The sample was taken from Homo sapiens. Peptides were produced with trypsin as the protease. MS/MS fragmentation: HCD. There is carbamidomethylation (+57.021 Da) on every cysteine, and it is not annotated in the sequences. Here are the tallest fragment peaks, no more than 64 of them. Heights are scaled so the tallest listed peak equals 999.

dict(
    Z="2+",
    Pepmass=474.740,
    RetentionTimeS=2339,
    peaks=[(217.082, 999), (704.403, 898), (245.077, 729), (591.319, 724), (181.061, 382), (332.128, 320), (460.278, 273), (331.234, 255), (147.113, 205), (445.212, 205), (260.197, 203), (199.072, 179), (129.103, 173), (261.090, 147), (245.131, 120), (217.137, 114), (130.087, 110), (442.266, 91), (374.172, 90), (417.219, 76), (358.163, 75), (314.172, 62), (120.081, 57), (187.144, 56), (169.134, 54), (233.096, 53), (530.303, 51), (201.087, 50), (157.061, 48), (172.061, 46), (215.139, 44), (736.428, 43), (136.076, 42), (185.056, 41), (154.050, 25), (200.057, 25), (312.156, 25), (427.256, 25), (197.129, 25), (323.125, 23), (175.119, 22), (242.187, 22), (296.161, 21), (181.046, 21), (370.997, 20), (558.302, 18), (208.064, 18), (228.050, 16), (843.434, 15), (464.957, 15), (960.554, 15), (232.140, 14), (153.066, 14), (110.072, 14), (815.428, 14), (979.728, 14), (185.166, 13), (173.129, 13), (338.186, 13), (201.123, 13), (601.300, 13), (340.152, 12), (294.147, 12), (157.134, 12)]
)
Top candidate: DELMEALK
Reliability: 0.99
Modifications: none; Formula: C40H69N9O15S; Intensity explained: 78%; Bond coverage: 6 of 7; Source protein: Rab11 family-interacting protein 4 (RAB11FIP4, Q86YS3); Position in protein: 598-605; Species: Homo sapiens
Matched peaks:
- y1, 147.113
- y2, 260.197
- y3, 331.234
- y4, 460.278
- y5, 591.319
- y5^2+, 296.161
- y6, 704.403
- b2, 245.077
- b3, 358.163
- y1-H2O, 129.103
- y1-NH3, 130.087
- y2-H2O, 242.187
- y4-H2O, 442.266
- y7-H2O, 815.428
- b3-H2O, 340.152
- a2, 217.082
- internal EA, 201.087
- internal LM-CO, 217.137
- internal ME-CO, 233.096
- internal LM, 245.131
- internal ME, 261.090
- internal EAL, 314.172
- internal MEA, 332.128
- internal LMEA, 445.212